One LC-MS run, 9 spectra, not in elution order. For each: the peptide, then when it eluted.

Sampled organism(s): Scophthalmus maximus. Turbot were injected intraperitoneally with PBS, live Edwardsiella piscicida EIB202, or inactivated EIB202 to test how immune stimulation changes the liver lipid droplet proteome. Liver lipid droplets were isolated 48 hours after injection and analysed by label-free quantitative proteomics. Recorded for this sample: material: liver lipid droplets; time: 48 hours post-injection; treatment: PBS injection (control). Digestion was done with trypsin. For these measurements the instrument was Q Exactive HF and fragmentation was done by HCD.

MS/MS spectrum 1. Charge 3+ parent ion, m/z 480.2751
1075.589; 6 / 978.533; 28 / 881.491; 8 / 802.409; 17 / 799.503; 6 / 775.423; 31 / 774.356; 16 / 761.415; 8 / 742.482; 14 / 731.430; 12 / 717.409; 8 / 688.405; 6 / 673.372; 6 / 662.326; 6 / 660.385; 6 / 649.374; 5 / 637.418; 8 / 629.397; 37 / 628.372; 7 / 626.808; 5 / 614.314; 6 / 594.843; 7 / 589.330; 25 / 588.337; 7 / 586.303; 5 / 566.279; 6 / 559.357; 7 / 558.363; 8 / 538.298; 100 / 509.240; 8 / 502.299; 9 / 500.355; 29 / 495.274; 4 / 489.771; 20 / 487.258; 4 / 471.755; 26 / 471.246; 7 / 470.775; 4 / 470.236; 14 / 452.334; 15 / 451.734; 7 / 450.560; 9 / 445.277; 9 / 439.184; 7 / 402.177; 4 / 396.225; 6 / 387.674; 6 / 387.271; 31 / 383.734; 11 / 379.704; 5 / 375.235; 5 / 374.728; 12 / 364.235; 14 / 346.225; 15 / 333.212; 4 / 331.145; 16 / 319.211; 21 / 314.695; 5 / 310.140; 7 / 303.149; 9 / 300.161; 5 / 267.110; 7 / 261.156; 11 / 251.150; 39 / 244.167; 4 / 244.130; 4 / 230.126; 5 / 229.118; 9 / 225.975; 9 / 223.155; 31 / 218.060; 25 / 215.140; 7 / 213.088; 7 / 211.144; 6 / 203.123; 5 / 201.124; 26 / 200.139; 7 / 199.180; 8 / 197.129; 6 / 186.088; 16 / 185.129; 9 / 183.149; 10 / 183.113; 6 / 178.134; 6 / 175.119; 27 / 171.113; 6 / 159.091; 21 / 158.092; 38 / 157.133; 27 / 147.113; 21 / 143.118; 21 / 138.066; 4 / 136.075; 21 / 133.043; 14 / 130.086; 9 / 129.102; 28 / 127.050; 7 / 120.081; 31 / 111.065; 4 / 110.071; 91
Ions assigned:
175.119 y1 +R
387.271 y3 +LV
500.355 y4 +I
637.418 y5 +H
319.211 y5++
383.734 y6++ +E
881.491 y7 +D
978.533 y8 +P
489.771 y8++
1075.589 y9 +P
538.298 y9++
594.843 y10++ +L
251.150 b2 +HL
364.235 b3 +L
673.372 b6 +PPD
802.409 b7 +E
470.236 b8++ +H
158.092 y1-NH3
374.728 y6-H2O++
346.225 b3-H2O
223.155 a2
183.149 int(LP-CO)
211.144 int(LP)
213.088 int(PD)
267.110 int(EH)
310.140 int(PPD)
439.184 int(PPDE)
110.071 imm. H
Best candidate: HLLPPDEHILVR
Estimated confidence: 99%
RT (min): 30.1

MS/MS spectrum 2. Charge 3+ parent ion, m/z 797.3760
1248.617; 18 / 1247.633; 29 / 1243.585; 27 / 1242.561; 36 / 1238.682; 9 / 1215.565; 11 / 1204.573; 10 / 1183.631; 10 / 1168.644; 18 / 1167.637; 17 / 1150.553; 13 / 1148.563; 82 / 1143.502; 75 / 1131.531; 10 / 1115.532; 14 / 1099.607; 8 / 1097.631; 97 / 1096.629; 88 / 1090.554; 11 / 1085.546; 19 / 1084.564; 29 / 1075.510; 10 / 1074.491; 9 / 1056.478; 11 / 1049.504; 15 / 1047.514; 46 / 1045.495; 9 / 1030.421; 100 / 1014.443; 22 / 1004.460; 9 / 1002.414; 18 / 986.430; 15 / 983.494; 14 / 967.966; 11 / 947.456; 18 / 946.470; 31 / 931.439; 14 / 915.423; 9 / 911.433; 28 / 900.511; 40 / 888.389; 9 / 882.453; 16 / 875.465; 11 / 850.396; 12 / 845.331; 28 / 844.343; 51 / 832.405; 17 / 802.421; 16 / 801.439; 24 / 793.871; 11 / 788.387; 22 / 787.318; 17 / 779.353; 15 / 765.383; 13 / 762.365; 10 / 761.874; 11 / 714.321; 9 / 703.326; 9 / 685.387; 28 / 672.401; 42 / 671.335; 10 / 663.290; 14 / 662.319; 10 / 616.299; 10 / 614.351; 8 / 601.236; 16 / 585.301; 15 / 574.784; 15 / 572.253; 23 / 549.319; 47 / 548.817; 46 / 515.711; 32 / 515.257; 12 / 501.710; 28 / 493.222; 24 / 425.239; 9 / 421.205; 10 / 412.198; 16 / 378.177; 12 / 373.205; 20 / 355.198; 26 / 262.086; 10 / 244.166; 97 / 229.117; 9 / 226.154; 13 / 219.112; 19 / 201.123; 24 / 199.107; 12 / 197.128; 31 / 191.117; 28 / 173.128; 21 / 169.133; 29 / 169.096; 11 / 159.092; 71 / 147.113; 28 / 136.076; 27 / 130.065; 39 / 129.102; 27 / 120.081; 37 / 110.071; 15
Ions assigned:
147.113 y1 +K
244.166 y2 +P
373.205 y3 +E
614.351 y5 +QL
685.387 y6 +A
946.470 y8 +NM[Oxidation]
1047.514 y9 +T
1148.563 y10 +T
574.784 y10++
1247.633 y11 +V
802.421 y14++ +GWL
601.236 b6
787.318 b7 +W
844.343 b8 +G
1030.421 b9 +W
515.711 b9++
1143.502 b10 +L
572.253 b10++
1242.561 b11 +V
129.102 y1-H2O
226.154 y2-H2O
355.198 y3-H2O
515.257 y9-H2O++
1084.564 y10-CH4SO
1131.531 y10-NH3
1183.631 y11-CH4SO
765.383 y13-NH3++
110.071 imm. H
136.076 imm. Y
159.092 imm. W
Best candidate: YAHGGDWGWLVTTNM[Oxidation]AQLEPK
Estimated confidence: 99%
RT (min): 52.9

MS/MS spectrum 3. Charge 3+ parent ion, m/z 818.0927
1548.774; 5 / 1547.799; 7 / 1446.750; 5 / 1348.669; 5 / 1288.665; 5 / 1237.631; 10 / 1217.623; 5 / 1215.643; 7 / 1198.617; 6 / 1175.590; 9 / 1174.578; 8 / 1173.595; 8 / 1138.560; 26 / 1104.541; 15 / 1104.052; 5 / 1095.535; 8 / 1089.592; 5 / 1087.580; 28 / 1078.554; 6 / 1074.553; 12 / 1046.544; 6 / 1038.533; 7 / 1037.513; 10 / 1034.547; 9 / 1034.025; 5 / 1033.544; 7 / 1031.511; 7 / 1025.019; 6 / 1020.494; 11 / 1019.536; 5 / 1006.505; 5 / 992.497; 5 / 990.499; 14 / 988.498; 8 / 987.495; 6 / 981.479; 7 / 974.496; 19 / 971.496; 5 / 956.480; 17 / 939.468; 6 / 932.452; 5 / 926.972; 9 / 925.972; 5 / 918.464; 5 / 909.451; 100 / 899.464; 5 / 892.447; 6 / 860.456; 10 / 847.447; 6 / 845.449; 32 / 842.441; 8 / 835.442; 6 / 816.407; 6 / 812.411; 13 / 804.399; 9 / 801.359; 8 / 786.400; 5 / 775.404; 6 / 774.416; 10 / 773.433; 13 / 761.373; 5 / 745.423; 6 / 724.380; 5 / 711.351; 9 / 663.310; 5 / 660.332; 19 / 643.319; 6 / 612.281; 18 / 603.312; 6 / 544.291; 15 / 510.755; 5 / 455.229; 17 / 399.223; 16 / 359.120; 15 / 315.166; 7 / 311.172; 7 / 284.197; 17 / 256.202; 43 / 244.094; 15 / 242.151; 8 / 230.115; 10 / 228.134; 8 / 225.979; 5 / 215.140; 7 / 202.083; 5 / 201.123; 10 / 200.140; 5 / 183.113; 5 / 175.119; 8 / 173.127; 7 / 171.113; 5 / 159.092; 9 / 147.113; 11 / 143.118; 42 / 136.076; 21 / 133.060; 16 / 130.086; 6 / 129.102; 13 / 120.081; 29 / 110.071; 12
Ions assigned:
147.113 y1 +K
612.281 y5
711.351 y6 +V
812.411 y7 +T
909.451 y8 +P
455.229 y8++
1037.513 y9 +Q
1138.560 y10 +T
1237.631 y11 +V
171.113 b1 +[Carbamidomethyl]-L
284.197 b2 +L
399.223 b3 +D
603.312 b5 +FG
660.332 b6 +G
773.433 b7 +L
860.456 b8 +S
974.496 b9 +N
1087.580 b10 +L
1215.643 b11 +Q
129.102 y1-H2O
130.086 y1-NH3
845.449 y8-CH4SO
1020.494 y9-NH3
510.755 y9-NH3++
1074.553 y10-CH4SO
1348.669 y12-NH3
842.441 b8-H2O
956.480 b9-H2O
1198.617 b11-NH3
143.118 a1
256.202 a2
745.423 a7
173.127 int(LS-CO)
183.113 int(LS-H2O)
200.140 int(NL-CO)
201.123 int(LS)
202.083 int(SN)
228.134 int(NL)
230.115 int(TQ)
242.151 int(LQ)
315.166 int(LSN)
120.081 imm. F
Best candidate: [Carbamidomethyl]-LLDFGGLSNLQVTQPTVGM[Oxidation]NFK
Estimated confidence: 85%
RT (min): 74.7

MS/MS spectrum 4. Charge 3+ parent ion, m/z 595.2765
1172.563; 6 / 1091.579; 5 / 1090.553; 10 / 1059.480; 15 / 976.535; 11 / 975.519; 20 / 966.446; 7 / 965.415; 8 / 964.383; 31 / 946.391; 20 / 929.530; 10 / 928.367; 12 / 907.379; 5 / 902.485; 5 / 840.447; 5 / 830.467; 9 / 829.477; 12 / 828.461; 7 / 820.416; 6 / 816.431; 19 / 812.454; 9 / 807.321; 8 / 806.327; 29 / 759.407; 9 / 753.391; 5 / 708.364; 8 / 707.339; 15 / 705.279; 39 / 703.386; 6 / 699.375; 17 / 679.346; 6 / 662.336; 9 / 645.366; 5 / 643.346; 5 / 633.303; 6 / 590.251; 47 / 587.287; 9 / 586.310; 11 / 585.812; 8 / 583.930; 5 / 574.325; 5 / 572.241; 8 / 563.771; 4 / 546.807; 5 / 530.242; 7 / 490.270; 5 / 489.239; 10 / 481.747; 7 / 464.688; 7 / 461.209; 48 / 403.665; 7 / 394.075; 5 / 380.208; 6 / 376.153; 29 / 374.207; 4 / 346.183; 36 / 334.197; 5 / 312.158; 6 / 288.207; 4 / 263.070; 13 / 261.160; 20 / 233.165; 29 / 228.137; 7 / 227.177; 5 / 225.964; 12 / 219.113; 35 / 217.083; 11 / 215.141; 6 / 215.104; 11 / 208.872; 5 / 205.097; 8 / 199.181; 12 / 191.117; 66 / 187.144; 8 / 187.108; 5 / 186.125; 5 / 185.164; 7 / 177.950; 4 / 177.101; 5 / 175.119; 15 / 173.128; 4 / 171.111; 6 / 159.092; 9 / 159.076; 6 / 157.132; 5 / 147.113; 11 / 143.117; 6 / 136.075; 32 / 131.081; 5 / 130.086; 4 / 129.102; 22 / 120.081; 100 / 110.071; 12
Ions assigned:
175.119 y1 +R
346.183 y3 +GN
461.209 y4 +N[Deamidated]
590.251 y5 +E
705.279 y6 +D
806.327 y7 +T
403.665 y7++
907.379 y8 +T
964.383 y9 +G
219.113 b2 +AF
707.339 b6
820.416 b7 +L
572.241 y5-H2O
946.391 y9-H2O
1059.480 y10-H2O
530.242 y10-H2O++
1172.563 y11-H2O
643.346 b6-CH4SO
191.117 a2
679.346 a6
131.081 int(GT-CO)
143.117 int(LG-CO)
159.076 int(GT)
171.111 int(LG)
199.181 int(LL-CO)
217.083 int(TD)
227.177 int(LL)
233.165 int(FL-CO)
261.160 int(FL)
263.070 int(DM[Oxidation])
374.207 int(M[Oxidation]LL)
376.153 int(LDM[Oxidation])
489.239 int(LDM[Oxidation]L)
120.081 imm. F
Best candidate: AFLDM[Oxidation]LLGTTDEN[Deamidated]GNR
Estimated confidence: 98%
RT (min): 63.3

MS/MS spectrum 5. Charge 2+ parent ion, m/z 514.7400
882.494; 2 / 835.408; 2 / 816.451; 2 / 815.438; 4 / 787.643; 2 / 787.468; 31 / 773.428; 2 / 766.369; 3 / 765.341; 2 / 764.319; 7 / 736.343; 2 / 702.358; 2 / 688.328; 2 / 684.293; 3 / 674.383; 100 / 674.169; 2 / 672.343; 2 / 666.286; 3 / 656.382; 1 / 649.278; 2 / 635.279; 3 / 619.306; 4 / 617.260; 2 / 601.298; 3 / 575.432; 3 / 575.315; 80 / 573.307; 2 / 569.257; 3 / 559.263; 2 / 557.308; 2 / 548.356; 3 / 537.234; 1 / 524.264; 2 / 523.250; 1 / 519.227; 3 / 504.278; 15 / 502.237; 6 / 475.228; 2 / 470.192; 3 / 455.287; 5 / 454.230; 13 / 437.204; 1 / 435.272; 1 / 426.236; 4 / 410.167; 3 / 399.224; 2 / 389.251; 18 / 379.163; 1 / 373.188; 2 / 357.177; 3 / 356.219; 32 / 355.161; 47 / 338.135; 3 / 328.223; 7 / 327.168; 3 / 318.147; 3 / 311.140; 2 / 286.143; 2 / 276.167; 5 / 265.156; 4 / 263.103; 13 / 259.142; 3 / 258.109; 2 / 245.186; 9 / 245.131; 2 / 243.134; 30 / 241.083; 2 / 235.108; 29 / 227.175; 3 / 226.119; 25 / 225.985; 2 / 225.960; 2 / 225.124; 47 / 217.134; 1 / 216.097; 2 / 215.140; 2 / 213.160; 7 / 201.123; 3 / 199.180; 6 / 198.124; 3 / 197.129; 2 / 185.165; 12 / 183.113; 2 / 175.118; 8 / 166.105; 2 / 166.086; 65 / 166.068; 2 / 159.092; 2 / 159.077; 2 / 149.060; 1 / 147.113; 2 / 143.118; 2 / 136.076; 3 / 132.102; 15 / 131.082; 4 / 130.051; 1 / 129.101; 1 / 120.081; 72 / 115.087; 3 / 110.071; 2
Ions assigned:
166.086 y1 +F
265.156 y2 +V
619.306 y5 +PQE
766.369 y6 +F
263.103 b2 +DF
410.167 b3 +F
635.279 b5 +PQ
764.319 b6 +E
601.298 y5-H2O
617.260 b5-H2O
235.108 a2
355.161 int(PQE)
357.177 int(QEV)
373.188 int(FPQ)
454.230 int(PQEV)
120.081 imm. F
Best candidate: DFFPQEVF
Estimated confidence: 90%
RT (min): 75.3

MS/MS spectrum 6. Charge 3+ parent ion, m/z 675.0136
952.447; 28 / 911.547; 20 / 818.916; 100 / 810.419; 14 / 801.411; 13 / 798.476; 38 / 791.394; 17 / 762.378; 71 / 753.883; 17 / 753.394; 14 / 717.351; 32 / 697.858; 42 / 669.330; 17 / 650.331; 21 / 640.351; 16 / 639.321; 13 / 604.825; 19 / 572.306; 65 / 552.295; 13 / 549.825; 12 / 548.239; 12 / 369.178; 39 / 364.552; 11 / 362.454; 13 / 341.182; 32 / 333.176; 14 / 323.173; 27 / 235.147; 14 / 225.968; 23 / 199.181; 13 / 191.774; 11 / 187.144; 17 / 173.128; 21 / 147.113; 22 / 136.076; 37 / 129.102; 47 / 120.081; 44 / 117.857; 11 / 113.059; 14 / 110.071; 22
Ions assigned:
147.113 y1 +K
333.176 y3 +GE
572.306 y6 +PAA
798.476 y8 +LI
911.547 y9 +I
604.825 y11++ +C[Carbamidomethyl]H
697.858 y13++ +AD
762.378 y14++ +E
818.916 y15++ +L
810.419 b15++
129.102 y1-H2O
369.178 b4-H2O
717.351 b13-H2O++
801.411 b15-H2O++
669.330 p-NH3+++
110.071 imm. H
Best candidate: EGSILEADC[Carbamidomethyl]HILIPAAGEK
Estimated confidence: 99%
RT (min): 49.2

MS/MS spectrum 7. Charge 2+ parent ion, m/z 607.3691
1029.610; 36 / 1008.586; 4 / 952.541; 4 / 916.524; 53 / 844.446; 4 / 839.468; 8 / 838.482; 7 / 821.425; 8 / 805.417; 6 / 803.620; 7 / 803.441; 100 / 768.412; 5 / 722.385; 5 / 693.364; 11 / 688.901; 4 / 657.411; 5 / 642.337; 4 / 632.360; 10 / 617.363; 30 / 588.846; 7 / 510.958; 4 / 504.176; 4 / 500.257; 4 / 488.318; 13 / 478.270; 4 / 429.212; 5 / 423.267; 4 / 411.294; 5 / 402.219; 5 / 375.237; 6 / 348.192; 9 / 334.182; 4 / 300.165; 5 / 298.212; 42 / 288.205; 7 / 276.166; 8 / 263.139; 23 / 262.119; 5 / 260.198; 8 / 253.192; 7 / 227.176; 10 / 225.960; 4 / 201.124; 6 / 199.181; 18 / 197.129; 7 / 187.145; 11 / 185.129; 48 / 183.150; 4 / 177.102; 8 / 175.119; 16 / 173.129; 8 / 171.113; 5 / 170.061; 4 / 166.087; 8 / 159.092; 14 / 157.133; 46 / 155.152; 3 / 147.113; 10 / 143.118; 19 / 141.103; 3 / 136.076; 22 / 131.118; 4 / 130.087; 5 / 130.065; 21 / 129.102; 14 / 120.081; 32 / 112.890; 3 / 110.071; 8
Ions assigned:
175.119 y1 +R
276.166 y2 +T
375.237 y3 +V
488.318 y4 +L
617.363 y5 +E
803.441 y6 +W
402.219 y6++
916.524 y7 +L
1029.610 y8 +L
185.129 b2 +AI
298.212 b3 +L
411.294 b4 +L
157.133 a2
173.129 int(VT-CO)
199.181 int(IL-CO)
201.124 int(VT)
227.176 int(IL)
429.212 int(LWE)
159.092 imm. W
Best candidate: AILLWELVTR
Estimated confidence: 99%
RT (min): 78.5

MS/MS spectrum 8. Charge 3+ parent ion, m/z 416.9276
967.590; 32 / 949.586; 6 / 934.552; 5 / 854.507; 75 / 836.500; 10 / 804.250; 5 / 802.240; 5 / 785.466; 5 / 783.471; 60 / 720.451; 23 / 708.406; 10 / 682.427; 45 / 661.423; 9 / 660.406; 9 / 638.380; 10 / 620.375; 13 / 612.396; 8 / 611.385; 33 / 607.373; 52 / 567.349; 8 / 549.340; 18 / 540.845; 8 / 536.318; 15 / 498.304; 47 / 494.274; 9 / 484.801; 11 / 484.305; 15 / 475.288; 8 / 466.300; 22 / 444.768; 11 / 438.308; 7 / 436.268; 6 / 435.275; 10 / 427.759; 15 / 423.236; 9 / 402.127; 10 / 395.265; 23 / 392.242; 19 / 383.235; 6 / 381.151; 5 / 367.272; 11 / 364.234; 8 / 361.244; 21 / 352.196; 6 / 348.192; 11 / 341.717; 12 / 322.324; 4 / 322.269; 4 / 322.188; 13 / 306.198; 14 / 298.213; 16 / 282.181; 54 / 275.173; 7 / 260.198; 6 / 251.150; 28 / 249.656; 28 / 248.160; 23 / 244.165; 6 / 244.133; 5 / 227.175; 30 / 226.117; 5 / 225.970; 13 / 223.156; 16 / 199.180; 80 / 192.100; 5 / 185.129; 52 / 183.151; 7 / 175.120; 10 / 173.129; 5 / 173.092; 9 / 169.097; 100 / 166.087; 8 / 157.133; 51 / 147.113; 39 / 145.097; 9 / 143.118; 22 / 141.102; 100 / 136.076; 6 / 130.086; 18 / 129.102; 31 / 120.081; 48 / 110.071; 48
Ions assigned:
147.113 y1 +K
248.160 y2 +T
361.244 y3 +I
498.304 y4 +H
249.656 y4++
611.385 y5 +L
306.198 y5++
682.427 y6 +A
341.717 y6++
783.471 y7 +T
392.242 y7++
854.507 y8 +A
427.759 y8++
967.590 y9 +L
484.305 y9++
540.845 y10++ +L
169.097 b2 +PA
282.181 b3 +L
395.265 b4 +L
466.300 b5 +A
567.349 b6 +T
638.380 b7 +A
444.768 b9++ +LH
129.102 y1-H2O
130.086 y1-NH3
383.235 y7-H2O++
836.500 y8-H2O
949.586 y9-H2O
475.288 y9-H2O++
549.340 b6-H2O
620.375 b7-H2O
141.102 a2
367.272 a4
438.308 a5
145.097 int(AT-CO)
157.133 int(AL-CO)
173.092 int(AT)
185.129 int(AL)
199.180 int(LL-CO)
223.156 int(LH-CO)
227.175 int(LL)
251.150 int(LH)
298.213 int(ALL)
322.188 int(ALH)
352.196 int(HIT)
364.234 int(LHI)
423.236 int(TALH)
435.275 int(ALHI)
110.071 imm. H
Best candidate: PALLATALHITK
Estimated confidence: 99%
RT (min): 44.2

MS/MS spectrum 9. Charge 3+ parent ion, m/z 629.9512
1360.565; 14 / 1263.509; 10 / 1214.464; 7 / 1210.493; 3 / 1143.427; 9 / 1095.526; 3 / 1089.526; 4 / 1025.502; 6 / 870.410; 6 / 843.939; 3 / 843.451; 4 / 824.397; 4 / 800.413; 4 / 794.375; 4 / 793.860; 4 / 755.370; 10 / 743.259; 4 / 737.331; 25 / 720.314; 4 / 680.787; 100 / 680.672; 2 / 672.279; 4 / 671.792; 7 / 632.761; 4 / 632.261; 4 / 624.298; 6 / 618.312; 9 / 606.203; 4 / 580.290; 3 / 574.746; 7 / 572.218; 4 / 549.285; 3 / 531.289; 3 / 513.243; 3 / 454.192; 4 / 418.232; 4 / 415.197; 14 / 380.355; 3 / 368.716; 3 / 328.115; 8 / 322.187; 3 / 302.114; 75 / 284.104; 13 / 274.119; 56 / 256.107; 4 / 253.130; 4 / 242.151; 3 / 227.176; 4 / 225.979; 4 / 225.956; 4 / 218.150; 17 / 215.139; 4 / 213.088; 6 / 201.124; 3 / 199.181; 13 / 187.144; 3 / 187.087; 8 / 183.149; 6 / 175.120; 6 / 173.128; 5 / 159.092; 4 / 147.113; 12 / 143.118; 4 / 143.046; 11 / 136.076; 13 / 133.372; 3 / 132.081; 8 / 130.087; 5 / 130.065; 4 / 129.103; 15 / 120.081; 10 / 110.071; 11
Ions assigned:
147.113 y1 +K
218.150 y2 +A
418.232 y4 +AE
618.312 y6 +AE
755.370 y7 +H
574.746 y10++ +DYD
1263.509 y11 +N[Deamidated]
632.261 y11++
1360.565 y12 +P
680.787 y12++
737.331 y13++ +L
302.114 b2 +DW
415.197 b3 +I
129.103 y1-H2O
130.087 y1-NH3
201.124 y2-NH3
672.279 y12-NH3++
284.104 b2-H2O
274.119 a2
199.181 int(IL-CO)
213.088 int(PN[Deamidated])
227.176 int(IL)
328.115 int(PN[Deamidated]D)
606.203 int(PN[Deamidated]DYD)
743.259 int(PN[Deamidated]DYDH)
110.071 imm. H
136.076 imm. Y
159.092 imm. W
632.761 y11++ 13C
Best candidate: DWILPN[Deamidated]DYDHAEAEAK
Estimated confidence: 99%
RT (min): 44.2